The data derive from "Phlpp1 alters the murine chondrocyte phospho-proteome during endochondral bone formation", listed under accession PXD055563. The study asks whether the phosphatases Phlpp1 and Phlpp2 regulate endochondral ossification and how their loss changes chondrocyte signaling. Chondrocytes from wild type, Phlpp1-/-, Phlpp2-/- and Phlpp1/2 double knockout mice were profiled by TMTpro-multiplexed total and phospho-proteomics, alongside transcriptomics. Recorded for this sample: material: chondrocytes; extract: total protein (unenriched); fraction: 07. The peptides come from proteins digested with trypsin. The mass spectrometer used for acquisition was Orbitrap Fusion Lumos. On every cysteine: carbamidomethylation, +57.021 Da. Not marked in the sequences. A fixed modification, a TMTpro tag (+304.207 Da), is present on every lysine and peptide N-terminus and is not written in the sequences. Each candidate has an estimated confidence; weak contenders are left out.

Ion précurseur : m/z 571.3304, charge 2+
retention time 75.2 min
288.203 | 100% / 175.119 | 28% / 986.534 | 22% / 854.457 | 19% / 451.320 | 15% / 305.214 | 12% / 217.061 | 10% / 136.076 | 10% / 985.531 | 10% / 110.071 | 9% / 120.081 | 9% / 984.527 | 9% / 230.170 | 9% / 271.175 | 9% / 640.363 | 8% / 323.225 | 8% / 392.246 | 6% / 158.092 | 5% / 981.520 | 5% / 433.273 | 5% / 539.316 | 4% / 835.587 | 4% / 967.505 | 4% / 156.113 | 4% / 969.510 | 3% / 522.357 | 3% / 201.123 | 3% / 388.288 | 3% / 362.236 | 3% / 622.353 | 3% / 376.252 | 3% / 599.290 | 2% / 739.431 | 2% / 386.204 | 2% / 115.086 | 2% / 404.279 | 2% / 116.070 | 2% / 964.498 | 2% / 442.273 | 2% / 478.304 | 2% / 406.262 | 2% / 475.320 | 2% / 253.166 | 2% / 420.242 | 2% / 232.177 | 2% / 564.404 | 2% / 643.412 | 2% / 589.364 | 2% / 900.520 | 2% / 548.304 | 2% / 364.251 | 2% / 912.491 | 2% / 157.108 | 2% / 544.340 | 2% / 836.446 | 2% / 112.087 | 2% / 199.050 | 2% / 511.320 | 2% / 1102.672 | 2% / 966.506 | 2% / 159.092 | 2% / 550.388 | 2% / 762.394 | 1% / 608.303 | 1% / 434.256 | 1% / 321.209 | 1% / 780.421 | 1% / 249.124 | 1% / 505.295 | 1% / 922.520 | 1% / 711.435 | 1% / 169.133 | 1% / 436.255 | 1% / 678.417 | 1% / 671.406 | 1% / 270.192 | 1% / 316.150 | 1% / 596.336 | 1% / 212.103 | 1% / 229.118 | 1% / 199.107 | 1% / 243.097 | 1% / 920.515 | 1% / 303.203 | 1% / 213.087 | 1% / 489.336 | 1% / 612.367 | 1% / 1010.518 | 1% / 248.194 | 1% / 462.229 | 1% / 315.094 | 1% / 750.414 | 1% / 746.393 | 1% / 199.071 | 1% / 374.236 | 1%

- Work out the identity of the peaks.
  175.12 y_1 +R, 288.20 y_2 +I, 750.41 y_6, 392.25 b_1 +S, 539.32 b_2 +F, 640.36 b_3 +T, 739.43 b_4 +V, 854.46 b_5 +D, 157.11 y_1-18, 158.09 y_1-17, 270.19 y_2-18, 271.18 y_2-17, 386.20 y_3-17, 622.35 b_3-18, 836.45 b_5-18, 364.25 a_1, 511.32 a_2, 612.37 a_3, 711.44 a_4, 201.12 int. TV, 229.12 int. DI, 249.12 int. FT, 316.15 int. TVD, 112.09 immonium R-17, 120.08 immonium F, 305.21 whole tag

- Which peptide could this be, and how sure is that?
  {"SFTVDIR": "95%"}

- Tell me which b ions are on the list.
  b1, b2, b3, b4 and b5.

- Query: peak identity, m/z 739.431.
  The annotation at m/z 739.431 is b_4, which stands for the first 4 residues (SFTV), charge 1+.

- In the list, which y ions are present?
  y1, y2 and y6.